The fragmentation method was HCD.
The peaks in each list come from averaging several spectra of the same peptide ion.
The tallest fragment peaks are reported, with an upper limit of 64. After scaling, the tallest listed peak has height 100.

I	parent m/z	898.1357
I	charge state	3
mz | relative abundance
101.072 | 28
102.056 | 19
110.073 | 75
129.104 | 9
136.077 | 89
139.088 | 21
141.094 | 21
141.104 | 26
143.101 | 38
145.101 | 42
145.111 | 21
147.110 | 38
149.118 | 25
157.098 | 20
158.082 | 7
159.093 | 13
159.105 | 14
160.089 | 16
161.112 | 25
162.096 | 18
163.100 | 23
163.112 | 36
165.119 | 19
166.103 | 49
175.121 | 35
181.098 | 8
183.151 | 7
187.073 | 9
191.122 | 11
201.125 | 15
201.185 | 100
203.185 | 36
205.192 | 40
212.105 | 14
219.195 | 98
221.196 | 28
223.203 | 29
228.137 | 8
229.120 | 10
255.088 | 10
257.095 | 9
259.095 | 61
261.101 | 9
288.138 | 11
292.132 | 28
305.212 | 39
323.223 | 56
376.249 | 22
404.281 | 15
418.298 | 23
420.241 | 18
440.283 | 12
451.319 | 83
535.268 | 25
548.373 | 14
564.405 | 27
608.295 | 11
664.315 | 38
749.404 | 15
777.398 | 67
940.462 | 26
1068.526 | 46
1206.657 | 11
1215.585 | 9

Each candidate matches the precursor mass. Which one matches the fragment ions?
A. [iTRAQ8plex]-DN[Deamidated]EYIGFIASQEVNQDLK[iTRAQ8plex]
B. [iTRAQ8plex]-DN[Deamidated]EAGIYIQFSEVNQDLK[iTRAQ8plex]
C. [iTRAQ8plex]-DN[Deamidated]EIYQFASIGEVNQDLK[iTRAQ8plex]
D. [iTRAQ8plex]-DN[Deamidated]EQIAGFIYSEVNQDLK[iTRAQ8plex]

Candidate C, [iTRAQ8plex]-DN[Deamidated]EIYQFASIGEVNQDLK[iTRAQ8plex].

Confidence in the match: very strong, 99%
Identified fragments:
  101.07 immonium Q
  102.06 immonium E
  136.08 immonium Y
  305.21 cleaved tag
  420.24 b1
  451.32 y1
  535.27 b2
  564.41 y2
  664.32 b3
  749.40 a4
  777.40 b4
  940.46 b5
  1068.53 b6
  1206.66 y8
  1215.59 b7